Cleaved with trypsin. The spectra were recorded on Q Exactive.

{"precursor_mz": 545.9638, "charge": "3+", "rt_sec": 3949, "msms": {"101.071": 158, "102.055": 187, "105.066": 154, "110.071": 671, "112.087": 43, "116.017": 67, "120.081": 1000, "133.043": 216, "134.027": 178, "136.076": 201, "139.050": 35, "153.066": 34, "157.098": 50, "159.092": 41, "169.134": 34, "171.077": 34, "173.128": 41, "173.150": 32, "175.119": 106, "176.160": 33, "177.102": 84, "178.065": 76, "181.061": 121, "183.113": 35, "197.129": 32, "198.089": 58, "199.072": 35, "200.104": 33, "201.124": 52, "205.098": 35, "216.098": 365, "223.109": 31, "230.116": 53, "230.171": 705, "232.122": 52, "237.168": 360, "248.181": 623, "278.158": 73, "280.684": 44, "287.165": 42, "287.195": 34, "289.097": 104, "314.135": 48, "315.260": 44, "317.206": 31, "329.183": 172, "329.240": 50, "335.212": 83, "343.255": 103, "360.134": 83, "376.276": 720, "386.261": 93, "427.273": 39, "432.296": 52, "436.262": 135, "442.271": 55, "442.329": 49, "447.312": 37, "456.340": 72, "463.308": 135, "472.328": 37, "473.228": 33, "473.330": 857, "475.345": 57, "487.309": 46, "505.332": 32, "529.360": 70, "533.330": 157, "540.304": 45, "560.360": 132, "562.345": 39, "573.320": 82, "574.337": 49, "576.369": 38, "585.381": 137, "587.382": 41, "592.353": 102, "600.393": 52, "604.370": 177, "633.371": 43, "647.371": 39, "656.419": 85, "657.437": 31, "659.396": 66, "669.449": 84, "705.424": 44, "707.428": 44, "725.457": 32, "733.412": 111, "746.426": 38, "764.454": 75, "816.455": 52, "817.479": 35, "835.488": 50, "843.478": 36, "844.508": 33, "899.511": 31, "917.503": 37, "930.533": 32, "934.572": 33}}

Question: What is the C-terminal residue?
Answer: Lysine, i.e. K.

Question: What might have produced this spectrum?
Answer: SQLIC[+57.0215]QAAGFSPK[+229.1629]
Conf.: confident

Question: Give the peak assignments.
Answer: 376.276 -> y1, 473.330 -> y2, 237.168 -> y2++, 560.360 -> y3, 280.684 -> y3++, 707.428 -> y4, 764.454 -> y5, 835.488 -> y6, 216.098 -> b2, 329.183 -> b3, 442.271 -> b4, 817.479 -> y6-H2O, 198.089 -> b2-H2O, 199.072 -> b2-NH3, 200.104 -> int(AAG), 360.134 -> int(C[+57.0215]QA), 101.071 -> immonium Q, 120.081 -> immonium F, 133.043 -> immonium C(cam), 230.171 -> whole tag